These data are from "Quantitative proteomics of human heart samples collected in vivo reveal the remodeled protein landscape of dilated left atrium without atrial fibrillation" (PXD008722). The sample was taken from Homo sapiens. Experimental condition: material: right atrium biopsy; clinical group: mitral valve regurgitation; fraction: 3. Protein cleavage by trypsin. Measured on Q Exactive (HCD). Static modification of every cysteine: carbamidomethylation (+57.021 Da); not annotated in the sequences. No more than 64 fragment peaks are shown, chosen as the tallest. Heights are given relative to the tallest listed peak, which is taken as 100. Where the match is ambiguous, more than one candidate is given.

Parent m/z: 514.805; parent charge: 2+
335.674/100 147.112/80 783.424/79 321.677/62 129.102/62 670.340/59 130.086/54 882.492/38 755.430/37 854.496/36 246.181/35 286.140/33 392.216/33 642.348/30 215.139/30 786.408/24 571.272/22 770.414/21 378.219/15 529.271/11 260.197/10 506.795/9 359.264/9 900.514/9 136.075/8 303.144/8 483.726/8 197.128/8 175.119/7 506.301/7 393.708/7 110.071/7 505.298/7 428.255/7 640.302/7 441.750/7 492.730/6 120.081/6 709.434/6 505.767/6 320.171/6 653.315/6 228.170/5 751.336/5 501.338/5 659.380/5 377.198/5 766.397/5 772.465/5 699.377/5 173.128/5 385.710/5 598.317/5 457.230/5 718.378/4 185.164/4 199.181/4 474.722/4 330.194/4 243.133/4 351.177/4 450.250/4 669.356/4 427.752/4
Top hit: YRHNVLVK
Reliability: secure
PTMs: none; Chemical formula: C47H77N15O11; Monoisotopic mass: 1027.5927 Da; Bond coverage: 6 of 7; Residues the ladder does not order: Y1-R2
Fragment annotation: 110.071 -> imm H | 129.102 -> y1-H2O+ | 130.086 -> y1-NH3+ | 136.075 -> imm Y | 147.112 -> y1+ | 228.170 -> y2-H2O+ | 246.181 -> y2+ | 286.140 -> b4++ | 303.144 -> b2-NH3+ | 320.171 -> b2+ | 335.674 -> b5++ | 351.177 -> internal HNV | 359.264 -> y3+ | 392.216 -> b6++ | 441.750 -> b7++ | 457.230 -> b3+ | 571.272 -> b4+ | 642.348 -> a5+ | 653.315 -> b5-NH3+ | 670.340 -> b5+ | 709.434 -> y6+ | 755.430 -> a6+ | 766.397 -> b6-NH3+ | 783.424 -> b6+ | 854.496 -> a7+ | 882.492 -> b7+